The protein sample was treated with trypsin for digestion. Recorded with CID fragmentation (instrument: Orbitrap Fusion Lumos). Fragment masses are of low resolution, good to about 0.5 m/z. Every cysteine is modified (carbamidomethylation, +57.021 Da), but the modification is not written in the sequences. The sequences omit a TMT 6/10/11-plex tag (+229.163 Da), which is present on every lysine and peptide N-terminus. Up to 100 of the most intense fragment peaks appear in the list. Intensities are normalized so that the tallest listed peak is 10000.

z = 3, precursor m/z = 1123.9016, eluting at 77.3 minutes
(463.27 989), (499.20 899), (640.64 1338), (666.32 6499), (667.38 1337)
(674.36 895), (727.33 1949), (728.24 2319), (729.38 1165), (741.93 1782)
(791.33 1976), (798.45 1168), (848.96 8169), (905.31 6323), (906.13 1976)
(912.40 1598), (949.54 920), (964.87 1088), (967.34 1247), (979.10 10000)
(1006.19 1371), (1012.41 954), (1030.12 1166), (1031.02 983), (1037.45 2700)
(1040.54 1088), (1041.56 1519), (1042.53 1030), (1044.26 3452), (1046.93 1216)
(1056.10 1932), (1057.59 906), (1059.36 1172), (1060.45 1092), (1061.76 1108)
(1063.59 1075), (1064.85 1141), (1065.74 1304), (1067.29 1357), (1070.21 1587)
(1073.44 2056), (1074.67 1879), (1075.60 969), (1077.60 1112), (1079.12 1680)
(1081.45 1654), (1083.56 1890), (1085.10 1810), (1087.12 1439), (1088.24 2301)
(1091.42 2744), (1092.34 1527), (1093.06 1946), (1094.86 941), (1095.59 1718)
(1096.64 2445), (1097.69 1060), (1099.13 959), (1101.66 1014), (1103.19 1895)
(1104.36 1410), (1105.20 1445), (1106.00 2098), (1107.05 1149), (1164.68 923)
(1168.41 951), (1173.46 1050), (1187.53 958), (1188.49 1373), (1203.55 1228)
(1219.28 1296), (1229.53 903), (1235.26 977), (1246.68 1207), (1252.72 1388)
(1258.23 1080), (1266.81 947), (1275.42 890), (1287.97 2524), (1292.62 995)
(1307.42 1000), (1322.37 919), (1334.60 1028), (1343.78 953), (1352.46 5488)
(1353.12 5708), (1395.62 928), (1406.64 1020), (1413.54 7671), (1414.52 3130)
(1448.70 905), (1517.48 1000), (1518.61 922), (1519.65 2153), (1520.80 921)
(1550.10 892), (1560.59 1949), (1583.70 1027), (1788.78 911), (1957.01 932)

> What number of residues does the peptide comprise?
Number of residues: 26.

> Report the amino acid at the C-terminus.
Arginine, written R.

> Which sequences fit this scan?
KTSFDQDSDVDLFPSDFTAEPPSLPR [firm]

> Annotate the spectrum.
y6 = 666.32 | y6 iso1 = 667.38 | b9++ = 741.93 | b10++ = 791.33 | b11++ = 848.96 | b12++ = 905.31 | y9 = 967.34 | b13++ = 979.10 | b5 = 1037.45 | y20++ = 1103.19 | y11 = 1229.53 | b18++ = 1252.72 | b19++ = 1287.97 | b20++ = 1353.12 | y13 = 1413.54 | y13 iso1 = 1414.52 | y14 = 1560.59 | y16 = 1788.78 | b13 = 1957.01

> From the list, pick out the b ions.
b5, b9, b10, b11, b12, b13, b18, b19 and b20.

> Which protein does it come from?
DNA topoisomerase 2 (TOP2B, A0A4X1UIY2), residues 1575 to 1600 (not unique: other genes encoding it, 7).